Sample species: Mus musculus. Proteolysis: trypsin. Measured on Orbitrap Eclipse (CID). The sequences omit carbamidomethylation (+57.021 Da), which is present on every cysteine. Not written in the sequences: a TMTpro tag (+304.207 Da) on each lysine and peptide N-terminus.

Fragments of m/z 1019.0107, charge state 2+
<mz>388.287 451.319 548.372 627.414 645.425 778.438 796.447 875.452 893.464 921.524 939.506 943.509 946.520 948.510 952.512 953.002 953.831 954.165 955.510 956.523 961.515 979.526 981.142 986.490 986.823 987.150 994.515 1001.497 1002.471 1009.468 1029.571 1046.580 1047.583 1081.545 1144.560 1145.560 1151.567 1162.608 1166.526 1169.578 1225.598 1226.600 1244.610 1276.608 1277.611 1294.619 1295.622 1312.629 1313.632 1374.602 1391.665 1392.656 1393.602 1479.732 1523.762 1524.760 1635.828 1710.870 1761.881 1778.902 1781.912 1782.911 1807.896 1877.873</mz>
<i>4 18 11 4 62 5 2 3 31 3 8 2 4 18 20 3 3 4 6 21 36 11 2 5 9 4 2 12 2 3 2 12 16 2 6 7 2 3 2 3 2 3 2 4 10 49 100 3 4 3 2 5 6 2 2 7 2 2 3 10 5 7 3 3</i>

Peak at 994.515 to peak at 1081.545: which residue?
Gap: 87.030 | Match: serine (S) | Residue mass: 87.032

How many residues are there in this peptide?
A total of 13 residues.

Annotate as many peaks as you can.
451.32 -> y1+, 548.37 -> y2+, 645.43 -> y3+, 1144.56 -> y8+, 778.44 -> b4+, 893.46 -> b5+, 994.52 -> b6+, 1081.55 -> b7+, 1225.60 -> b9+, 627.41 -> y3-H2O+, 1046.58 -> y8-H3PO4+, 875.45 -> b5-H2O+, 1294.62 -> b10-H3PO4+, 1391.67 -> b11-H3PO4+, 1047.58 -> y8-H3PO4+ M+1, 1145.56 -> y8+ M+1, 1226.60 -> b9+ M+1

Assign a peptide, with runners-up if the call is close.
RTSEDTSSGS[Phospho]PPK
Certainty: 98%

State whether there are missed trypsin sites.
The peptide has 1, after R1.